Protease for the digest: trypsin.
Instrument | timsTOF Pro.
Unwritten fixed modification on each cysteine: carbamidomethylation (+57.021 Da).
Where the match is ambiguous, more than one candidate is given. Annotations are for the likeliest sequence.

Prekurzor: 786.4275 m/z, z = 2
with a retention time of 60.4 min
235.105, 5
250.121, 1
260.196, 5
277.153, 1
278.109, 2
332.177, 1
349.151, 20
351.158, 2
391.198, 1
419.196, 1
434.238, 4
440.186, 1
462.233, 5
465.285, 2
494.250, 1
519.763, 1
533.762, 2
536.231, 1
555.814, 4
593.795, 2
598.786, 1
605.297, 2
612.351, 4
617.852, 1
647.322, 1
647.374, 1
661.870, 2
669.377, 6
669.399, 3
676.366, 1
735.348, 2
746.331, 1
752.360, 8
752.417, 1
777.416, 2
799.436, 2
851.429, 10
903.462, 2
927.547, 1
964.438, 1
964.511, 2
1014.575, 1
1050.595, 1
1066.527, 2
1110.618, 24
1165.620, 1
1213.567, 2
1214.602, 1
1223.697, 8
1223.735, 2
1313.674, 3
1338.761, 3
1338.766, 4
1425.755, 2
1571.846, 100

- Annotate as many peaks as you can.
  parent (1571.846), y9 (1110.618), b3 (349.151), y10 (1223.697), PSKEYF internal (752.360), y11^2+ (669.377), b4 (462.233), b2 (235.105), y2 (260.196), y9^2+ (555.814), y10^2+ (612.351), a4 (434.238), y5 (669.399), b9 (1066.527), b12 (1425.755), b10 (1213.567), b9^2+ (533.762), b8 (903.462), parent-H2O^2+ (777.416), YNL internal (391.198), b10-NH3^2+ (598.786)

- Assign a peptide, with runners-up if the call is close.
  AYNLPSKEYFVLK
Probability correct: 0.99

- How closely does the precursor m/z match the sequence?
  Using the theoretical m/z of 786.4270, one obtains an error of +0.6 ppm.